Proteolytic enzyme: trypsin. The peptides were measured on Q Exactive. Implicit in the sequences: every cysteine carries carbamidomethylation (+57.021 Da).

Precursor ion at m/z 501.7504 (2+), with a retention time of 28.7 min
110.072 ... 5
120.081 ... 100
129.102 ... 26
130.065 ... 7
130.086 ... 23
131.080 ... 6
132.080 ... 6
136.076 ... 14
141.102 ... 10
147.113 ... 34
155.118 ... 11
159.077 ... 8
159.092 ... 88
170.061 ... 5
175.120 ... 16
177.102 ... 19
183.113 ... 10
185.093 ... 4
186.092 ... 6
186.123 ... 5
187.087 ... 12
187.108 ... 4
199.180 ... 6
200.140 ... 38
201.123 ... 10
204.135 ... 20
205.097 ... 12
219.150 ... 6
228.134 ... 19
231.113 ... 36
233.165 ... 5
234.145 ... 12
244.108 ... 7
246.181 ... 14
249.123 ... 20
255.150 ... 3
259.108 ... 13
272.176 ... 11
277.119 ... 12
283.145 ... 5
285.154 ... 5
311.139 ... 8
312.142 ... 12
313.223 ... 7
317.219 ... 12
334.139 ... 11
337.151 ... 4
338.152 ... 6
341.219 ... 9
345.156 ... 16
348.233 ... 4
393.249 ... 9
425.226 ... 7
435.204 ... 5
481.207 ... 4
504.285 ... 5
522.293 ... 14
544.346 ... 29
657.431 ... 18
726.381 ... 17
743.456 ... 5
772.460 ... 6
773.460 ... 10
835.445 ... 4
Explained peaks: y1 +K at 147.113, y2 +V at 246.181, y3 +F at 393.249, y4 +E at 522.293, y6 +GF at 726.381, b2 +EF at 277.119, b3 +G at 334.139, b4 +F at 481.207, y1-18 at 129.102, y1-17 at 130.086, y4-18 at 504.285, b2-18 at 259.108, a2 at 249.123, Imm-F at 120.081
Best match: EFGFEFVK [99%]
Modifications: none
Precursor mass error: +0.4 ppm
Explained intensity: 34%
Cleavages seen: 6 of 7
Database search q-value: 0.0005
Observed mass: 1001.486 Da